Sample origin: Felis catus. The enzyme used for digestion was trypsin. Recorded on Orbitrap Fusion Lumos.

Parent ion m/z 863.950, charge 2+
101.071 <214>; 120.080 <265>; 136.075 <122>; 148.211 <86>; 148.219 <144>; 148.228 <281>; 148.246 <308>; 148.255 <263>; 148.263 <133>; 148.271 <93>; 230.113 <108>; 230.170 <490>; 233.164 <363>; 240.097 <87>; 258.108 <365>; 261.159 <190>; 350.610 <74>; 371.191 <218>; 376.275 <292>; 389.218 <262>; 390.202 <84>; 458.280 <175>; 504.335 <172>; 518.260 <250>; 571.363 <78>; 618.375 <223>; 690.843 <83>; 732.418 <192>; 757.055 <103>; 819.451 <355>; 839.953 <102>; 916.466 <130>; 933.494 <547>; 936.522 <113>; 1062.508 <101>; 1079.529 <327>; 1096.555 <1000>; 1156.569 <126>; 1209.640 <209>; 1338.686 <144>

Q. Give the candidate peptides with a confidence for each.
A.
1. FLQEIYNSNNQK(+229.16), 99%

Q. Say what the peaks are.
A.
immonium Q	101.071
immonium F	120.080
immonium Y	136.075
internal-QE-CO	230.113
whole tag	230.170
a_2	233.164
internal-QE-H2O	240.097
internal-QE	258.108
b_2	261.159
internal-LQE	371.191
y_1	376.275
b_3	389.218
y_2	504.335
b_4	518.260
y_3	618.375
y_4	732.418
y_5	819.451
y_6-NH3	916.466
y_6	933.494
y_7-NH3	1079.529
y_7	1096.555
y_8	1209.640
y_9	1338.686

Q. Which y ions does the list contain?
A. y1, y2, y3, y4, y5, y6, y7, y8 and y9.

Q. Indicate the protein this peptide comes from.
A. Fibrinogen C-terminal domain-containing protein (FGG, A0ABI7YZQ5), residues 135 to 146.

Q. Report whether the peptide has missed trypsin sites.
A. The peptide contains none.